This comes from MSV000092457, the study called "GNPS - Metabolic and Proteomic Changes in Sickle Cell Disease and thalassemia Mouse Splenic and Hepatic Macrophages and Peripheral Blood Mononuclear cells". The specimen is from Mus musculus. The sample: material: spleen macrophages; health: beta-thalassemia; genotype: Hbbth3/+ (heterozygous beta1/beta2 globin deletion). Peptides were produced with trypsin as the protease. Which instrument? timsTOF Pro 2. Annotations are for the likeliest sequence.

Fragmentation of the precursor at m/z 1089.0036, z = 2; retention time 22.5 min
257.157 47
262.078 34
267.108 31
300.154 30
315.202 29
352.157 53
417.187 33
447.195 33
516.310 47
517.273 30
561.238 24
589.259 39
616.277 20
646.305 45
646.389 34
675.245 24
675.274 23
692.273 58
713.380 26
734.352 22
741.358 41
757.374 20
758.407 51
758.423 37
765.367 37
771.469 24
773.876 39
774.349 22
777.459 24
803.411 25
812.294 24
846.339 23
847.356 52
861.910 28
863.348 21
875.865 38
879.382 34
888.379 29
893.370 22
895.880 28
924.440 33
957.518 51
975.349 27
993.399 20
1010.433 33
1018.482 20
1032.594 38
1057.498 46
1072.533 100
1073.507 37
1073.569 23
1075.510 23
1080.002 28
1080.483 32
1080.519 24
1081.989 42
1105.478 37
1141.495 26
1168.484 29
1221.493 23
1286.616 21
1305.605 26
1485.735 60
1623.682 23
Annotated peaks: int M(+15.99)ALD (447.195); y(4) (516.310); b(5) (561.238); b(6)-NH3 (675.245); b(6) (692.273); y(13)-H2O 2+ (734.352); y(6) (758.423); b(8) (863.348); y(8) (957.518); b(9)-NH3 (975.349); y(9) (1072.533); precursor-H2O 2+ (1080.002); precursor-NH3 2+ (1080.483); b(10) (1105.478); y(13) (1485.735)
Assignment: NM(+15.99)ALDMGNEIDAQNQQIQK
Assignment confidence: 0.65
Also possible: NMALDM(+15.99)GNEIDAQNQQIQK, probability 0.25
Too few site-determining ions to place the modification firmly.
Species: Mus musculus | Precursor neutral mass: 2175.993 Da